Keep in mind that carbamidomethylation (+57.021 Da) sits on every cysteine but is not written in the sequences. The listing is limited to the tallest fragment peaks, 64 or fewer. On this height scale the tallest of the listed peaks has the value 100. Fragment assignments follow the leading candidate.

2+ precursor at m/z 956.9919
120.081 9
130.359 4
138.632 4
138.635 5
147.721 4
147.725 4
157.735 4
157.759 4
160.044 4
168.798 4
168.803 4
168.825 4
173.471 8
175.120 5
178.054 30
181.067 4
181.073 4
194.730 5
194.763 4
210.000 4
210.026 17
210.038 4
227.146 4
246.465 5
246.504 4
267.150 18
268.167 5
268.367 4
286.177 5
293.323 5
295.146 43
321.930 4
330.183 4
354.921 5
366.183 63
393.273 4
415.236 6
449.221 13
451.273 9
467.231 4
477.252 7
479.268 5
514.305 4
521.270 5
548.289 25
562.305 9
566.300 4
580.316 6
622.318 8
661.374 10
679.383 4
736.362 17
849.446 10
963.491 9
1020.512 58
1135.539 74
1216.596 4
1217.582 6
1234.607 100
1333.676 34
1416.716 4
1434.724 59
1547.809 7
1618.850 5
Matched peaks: 175.120 is y1 +R | 521.270 is y5 | 622.318 is y6 +T | 736.362 is y7 +N | 849.446 is y8 +L | 963.491 is y9 +N | 1020.512 is y10 +G | 1135.539 is y11 +D | 1234.607 is y12 +V | 1333.676 is y13 +V | 1434.724 is y14 +T | 1547.809 is y15 +I | 1618.850 is y16 +A | 295.146 is b2 +FF | 366.183 is b3 +A | 479.268 is b4 +I | 580.316 is b5 +T | 679.383 is b6 +V | 330.183 is y3-NH3 | 1216.596 is y12-H2O | 1217.582 is y12-NH3 | 1416.716 is y14-H2O | 562.305 is b5-H2O | 661.374 is b6-H2O | 267.150 is a2 | 451.273 is a4 | 268.167 is int(AIT-H2O) | 286.177 is int(AIT) | 120.081 is imm. F
Peptide matches: {"FFAITVVDGNLNTSSTAR": 0.99}
Mods: none | Matched intensity: 73% | Bonds covered: 13 of 17 | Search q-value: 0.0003 | Organism: Kuenenia stuttgartiensis | Measured neutral mass: 1911.969 Da | Cleavage: one end was not made by the enzyme | Order taken from the database: S14-A17

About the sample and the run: Taxonomy: Candidatus Kuenenia stuttgartensis. Conditions of this sample: run type: fraction series; strain: CSTR1; material: cell extract; extract: size exclusion fraction F4 (0.5 mL); fraction: F4. Proteins were subjected to digestion with trypsin. For these measurements the instrument was Orbitrap Fusion and fragmentation was done by HCD.